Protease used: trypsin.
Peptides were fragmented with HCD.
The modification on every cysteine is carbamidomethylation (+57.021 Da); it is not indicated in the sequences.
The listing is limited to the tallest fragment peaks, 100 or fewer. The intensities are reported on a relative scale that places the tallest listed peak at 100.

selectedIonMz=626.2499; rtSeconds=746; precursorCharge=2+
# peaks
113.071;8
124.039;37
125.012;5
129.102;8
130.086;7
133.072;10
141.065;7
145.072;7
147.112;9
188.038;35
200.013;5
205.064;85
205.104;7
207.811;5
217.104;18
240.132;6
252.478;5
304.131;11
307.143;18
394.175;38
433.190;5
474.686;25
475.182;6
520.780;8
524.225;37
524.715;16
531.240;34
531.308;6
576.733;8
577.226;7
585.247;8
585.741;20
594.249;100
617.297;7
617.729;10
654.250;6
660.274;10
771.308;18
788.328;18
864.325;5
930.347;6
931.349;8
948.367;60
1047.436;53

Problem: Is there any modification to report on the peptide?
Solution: Yes, as follows: oxidation on M2.

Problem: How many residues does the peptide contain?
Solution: Length: 10 residues.

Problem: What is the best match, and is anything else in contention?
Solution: GM(+15.99)VCQEHSCK
Assignment confidence: 99%

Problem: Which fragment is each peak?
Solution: 129.102 = y1-H2O, 130.086 = y1-NH3, 141.065 = b2-CH4SO, 147.112 = y1, 205.064 = b2, 240.132 = b3-CH4SO, 304.131 = b3, 307.143 = y2, 394.175 = y3, 474.686 = y7²⁺, 524.225 = y8²⁺, 531.240 = y4, 594.249 = precursor-CH4SO²⁺, 617.729 = precursor-NH3²⁺, 660.274 = y5, 771.308 = y6-NH3, 788.328 = y6, 930.347 = y7-H2O, 931.349 = y7-NH3, 948.367 = y7, 1047.436 = y8

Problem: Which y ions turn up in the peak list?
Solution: y1, y2, y3, y4, y5, y6, y7 and y8.

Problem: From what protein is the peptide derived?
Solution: IgGFc-binding protein (FCGBP, Q9Y6R7), residues 1616 to 1625.

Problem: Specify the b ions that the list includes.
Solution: b2 and b3.

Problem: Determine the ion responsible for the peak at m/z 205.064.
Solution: The peak at m/z 205.064 is assigned to b2, which represents the first 2 residues (GM), charge 1+.